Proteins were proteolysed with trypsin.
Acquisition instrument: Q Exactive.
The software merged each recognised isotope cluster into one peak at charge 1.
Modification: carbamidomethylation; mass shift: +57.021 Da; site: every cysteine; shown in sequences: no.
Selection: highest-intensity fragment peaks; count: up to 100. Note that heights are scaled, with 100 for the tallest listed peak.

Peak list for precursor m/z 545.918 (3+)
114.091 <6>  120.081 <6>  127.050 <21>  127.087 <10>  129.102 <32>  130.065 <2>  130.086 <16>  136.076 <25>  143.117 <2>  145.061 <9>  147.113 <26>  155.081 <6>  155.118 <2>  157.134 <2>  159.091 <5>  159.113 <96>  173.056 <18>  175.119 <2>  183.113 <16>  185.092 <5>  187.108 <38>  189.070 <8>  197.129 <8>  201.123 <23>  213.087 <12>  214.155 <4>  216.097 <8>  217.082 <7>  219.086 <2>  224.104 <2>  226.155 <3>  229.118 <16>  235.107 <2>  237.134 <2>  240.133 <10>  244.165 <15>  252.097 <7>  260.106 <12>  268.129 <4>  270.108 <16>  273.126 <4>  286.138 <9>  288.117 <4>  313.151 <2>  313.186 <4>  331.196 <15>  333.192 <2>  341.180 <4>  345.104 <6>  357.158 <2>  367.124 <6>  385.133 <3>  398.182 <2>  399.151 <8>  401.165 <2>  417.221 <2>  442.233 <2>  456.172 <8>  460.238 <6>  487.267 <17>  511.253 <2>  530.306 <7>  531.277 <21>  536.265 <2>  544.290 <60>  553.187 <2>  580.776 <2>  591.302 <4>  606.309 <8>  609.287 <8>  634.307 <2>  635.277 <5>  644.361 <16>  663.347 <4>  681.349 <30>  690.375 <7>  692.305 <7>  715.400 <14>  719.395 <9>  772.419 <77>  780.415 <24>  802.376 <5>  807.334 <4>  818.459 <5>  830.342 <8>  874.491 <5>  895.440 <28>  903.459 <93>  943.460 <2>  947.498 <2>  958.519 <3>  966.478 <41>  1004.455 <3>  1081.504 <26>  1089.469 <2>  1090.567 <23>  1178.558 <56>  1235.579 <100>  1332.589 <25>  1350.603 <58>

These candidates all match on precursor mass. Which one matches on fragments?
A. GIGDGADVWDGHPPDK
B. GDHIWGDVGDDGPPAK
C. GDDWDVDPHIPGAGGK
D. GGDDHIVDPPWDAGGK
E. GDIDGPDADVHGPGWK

E - GDIDGPDADVHGPGWK.

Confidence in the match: 99%
Annotation: [(147.113, "y1"), (333.192, "y2"), (487.267, "y4"), (544.290, "y5"), (681.349, "y6"), (341.180, "y6++"), (780.415, "y7"), (895.440, "y8"), (966.478, "y9"), (1081.504, "y10"), (1178.558, "y11"), (1235.579, "y12"), (1350.603, "y13"), (173.056, "b2"), (286.138, "b3"), (401.165, "b4"), (129.102, "y1-H2O"), (130.086, "y1-NH3"), (580.776, "y11-H2O++"), (609.287, "y12-H2O++"), (1332.589, "y13-H2O"), (268.129, "b3-H2O"), (145.061, "a2"), (127.087, "internal GP-CO"), (155.081, "internal GP"), (185.092, "internal PD-CO"), (201.123, "internal DI-CO"), (213.087, "internal PD"), (229.118, "internal DI"), (237.134, "internal VH"), (270.108, "internal DGP"), (385.133, "internal DGPD"), (398.182, "internal GPGW"), (399.151, "internal PDAD"), (635.277, "internal PDADVH"), (159.091, "immonium W")]